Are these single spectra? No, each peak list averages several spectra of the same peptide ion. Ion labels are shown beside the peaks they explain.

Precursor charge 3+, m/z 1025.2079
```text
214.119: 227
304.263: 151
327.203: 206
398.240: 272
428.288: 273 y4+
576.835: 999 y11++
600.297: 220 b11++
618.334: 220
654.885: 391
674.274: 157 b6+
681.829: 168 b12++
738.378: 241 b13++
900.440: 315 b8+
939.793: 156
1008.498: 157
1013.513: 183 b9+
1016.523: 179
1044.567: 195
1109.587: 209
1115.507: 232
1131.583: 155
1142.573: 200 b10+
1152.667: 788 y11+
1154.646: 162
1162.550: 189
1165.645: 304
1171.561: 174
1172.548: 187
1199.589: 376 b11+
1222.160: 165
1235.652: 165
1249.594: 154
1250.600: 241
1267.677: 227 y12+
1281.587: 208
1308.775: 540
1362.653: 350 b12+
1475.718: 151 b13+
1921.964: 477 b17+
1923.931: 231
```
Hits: {"RADESDLILEGYIAFLDPPKETTAPALK": "90%"}
Calculated monoisotopic mass: 3072.6019 Da | Explained intensity: 48% | Backbone bonds with an ion: 10 of 27 | Protein's organism: Escherichia coli

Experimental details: The origin of the sample is Escherichia coli. Frag. method: HCD.